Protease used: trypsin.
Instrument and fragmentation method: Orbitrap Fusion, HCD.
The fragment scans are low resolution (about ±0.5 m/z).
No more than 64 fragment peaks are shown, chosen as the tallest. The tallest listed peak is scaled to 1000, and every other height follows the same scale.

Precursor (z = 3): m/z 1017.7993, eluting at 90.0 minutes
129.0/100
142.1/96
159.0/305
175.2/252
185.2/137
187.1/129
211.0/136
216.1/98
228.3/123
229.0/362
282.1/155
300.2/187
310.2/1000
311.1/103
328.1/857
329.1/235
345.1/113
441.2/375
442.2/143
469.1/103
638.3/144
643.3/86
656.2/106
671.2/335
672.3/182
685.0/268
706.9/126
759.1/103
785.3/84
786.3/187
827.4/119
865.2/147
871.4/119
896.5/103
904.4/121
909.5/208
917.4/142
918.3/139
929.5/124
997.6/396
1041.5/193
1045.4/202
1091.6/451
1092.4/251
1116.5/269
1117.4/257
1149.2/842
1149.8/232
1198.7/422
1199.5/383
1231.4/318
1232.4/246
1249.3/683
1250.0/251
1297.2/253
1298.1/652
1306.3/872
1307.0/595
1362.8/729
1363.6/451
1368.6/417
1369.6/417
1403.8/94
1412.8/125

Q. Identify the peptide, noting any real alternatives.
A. [+42.0106]-VSVINTVDTSHEDMIHDAQMDYYGIR
Reliability: 99%

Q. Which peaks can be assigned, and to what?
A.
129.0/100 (?)
142.1/96 (b1)
159.0/305 (?)
175.2/252 (y1)
185.2/137 (?)
187.1/129 (?)
211.0/136 (b2-H2O)
216.1/98 (?)
228.3/123 (?)
229.0/362 (b2)
282.1/155 (?)
300.2/187 (a3)
310.2/1000 (b3-H2O)
311.1/103 (?)
328.1/857 (b3)
329.1/235 (?)
345.1/113 (y3)
441.2/375 (b4)
442.2/143 (b4+i)
469.1/103 (?)
638.3/144 (b6-H2O)
643.3/86 (?)
656.2/106 (b6)
671.2/335 (y5)
672.3/182 (y5+i)
685.0/268 (y11^2)
706.9/126 (?)
759.1/103 (?)
785.3/84 (?)
786.3/187 (y6)
827.4/119 (?)
865.2/147 (?)
871.4/119 (y22^3)
896.5/103 (?)
904.4/121 (?)
909.5/208 (?)
917.4/142 (y7)
918.3/139 (?)
929.5/124 (?)
997.6/396 (y16^2)
1041.5/193 (?)
1045.4/202 (y8)
1091.6/451 (y18^2)
1092.4/251 (?)
1116.5/269 (y9)
1117.4/257 (?)
1149.2/842 (y19^2)
1149.8/232 (?)
1198.7/422 (y20^2)
1199.5/383 (?)
1231.4/318 (y10)
1232.4/246 (y10+i)
1249.3/683 (y21^2)
1250.0/251 (?)
1297.2/253 (?)
1298.1/652 (?)
1306.3/872 (y22^2)
1307.0/595 (?)
1362.8/729 (y23^2)
1363.6/451 (?)
1368.6/417 (y11)
1369.6/417 (y11+i)
1403.8/94 (?)
1412.8/125 (?)

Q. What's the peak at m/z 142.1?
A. The m/z 142.1 peak is b1, meaning the first residue (V), charge 1+.